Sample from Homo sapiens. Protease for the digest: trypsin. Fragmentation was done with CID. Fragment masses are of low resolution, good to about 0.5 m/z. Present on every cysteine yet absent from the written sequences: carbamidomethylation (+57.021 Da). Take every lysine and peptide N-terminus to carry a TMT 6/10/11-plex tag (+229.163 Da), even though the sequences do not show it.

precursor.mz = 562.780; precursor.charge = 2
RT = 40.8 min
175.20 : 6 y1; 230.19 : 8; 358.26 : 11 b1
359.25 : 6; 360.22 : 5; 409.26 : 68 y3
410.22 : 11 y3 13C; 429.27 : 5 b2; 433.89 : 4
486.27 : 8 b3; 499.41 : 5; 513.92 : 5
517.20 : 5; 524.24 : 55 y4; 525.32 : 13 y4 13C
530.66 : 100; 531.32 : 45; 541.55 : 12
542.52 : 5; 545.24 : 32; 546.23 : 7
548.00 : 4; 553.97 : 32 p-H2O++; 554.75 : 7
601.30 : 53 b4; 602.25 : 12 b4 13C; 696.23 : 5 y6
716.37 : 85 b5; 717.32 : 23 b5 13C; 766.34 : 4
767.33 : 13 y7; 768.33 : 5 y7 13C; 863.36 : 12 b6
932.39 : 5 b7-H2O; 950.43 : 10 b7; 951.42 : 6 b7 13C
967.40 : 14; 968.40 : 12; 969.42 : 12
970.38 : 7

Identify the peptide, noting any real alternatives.
QAGDDFSR
Confidence: 99%

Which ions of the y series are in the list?
y1, y3, y4, y6 and y7.

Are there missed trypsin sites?
No, none.